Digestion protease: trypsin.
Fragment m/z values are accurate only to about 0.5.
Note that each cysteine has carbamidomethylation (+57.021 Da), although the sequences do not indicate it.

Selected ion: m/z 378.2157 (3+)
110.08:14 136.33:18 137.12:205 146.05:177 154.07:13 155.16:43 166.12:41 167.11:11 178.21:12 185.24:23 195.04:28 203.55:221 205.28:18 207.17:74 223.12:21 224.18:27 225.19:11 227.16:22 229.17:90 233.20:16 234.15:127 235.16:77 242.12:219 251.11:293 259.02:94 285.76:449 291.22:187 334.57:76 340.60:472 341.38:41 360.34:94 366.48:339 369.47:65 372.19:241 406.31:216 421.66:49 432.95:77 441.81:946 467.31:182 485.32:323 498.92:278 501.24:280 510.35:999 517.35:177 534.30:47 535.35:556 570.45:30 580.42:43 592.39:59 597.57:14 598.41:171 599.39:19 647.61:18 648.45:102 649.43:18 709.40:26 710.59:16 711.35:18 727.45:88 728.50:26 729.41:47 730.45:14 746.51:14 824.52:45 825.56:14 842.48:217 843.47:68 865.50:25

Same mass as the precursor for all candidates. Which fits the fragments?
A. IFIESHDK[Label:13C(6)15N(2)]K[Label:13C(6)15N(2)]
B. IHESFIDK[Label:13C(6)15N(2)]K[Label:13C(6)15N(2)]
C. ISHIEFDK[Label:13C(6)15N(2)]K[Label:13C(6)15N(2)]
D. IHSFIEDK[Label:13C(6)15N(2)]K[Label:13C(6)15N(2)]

(D)
Matched b and y ions stand at 9 for A, 13 for B, 11 for C and 15 for D.

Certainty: 99%
Peaks accounted for: y(1) (155.16), y(2) (291.22), y(3) (406.31), y(4) (535.35), y(5) (648.45), y(7)(2+) (441.81), y(8)(2+) (510.35), y(8)(3+) (340.60), b(2) (251.11), b(4) (485.32), b(5) (598.41), b(6) (727.45), b(7) (842.48), b(7)(2+) (421.66), y(1)-H2O (137.12), y(4)-H2O (517.35), y(7)-NH3 (865.50), b(4)-H2O (467.31), b(5)-H2O (580.42), b(6)-H2O (709.40), b(7)-H2O (824.52), a(2) (223.12), b(4)-H2O(2+) or b(2)-NH3 (234.15), b(5) iso1 (599.39), y(5) iso1 (649.43), b(6) iso1 (728.50), b(7)-H2O iso1 (825.56), b(7) iso1 (843.47)